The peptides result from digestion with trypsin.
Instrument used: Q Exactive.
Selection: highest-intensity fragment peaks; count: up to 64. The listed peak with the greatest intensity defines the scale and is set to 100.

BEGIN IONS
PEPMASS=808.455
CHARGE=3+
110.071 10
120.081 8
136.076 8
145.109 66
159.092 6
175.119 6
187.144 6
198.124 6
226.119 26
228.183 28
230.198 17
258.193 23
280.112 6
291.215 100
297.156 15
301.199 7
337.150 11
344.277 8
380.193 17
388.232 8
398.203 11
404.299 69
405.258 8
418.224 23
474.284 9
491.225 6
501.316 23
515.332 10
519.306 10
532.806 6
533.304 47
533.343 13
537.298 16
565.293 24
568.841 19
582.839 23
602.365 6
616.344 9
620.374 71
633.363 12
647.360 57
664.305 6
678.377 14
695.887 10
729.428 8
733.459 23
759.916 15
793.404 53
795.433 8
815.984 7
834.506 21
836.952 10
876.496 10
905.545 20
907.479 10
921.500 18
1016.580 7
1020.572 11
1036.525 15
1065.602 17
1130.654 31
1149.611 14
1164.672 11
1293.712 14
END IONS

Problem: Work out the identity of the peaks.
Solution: 291.215 is y1; 404.299 is y2; 533.343 is y3; 620.374 is y4; 733.459 is y5; 834.506 is y6; 905.545 is y7; 1130.654 is y9; 815.984 is y12 2+; 258.193 is b1; 418.224 is b2; 565.293 is b3; 678.377 is b4; 793.404 is b5; 1065.602 is b6; 533.304 is b6 2+; 1164.672 is b7; 582.839 is b7 2+; 1293.712 is b8; 647.360 is b8 2+; 695.887 is b9 2+; 759.916 is b10 2+; 795.433 is b11 2+; 515.332 is y3-H2O; 602.365 is y4-H2O; 1016.580 is y8-NH3; 836.952 is b12-H2O 2+; 230.198 is a1; 537.298 is a3; 198.124 is int(PQ-CO); 226.119 is int(PQ); 297.156 is int(PQA); 388.232 is int(DK(+144.10)); 398.203 is int(PQAT); 501.316 is int(LDK(+144.10)); 616.344 is int(DK(+144.10)VE); 120.081 is immonium F; 145.109 is cleaved tag

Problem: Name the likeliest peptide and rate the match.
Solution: (+144.10)-LC(+57.02)FLDK(+144.10)VEPQATISEIK(+144.10)
Confidence: very high, 99%

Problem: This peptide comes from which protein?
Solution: Very-long-chain enoyl-CoA reductase (Tecr, Q9CY27), residues 17 to 33.

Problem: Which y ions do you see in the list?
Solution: y1, y2, y3, y4, y5, y6, y7, y9 and y12.

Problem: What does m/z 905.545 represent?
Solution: m/z 905.545 = y7; the last 7 residues (ATISEIK), charge 1+.

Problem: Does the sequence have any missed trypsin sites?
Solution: Yes: after K6 (1 in all).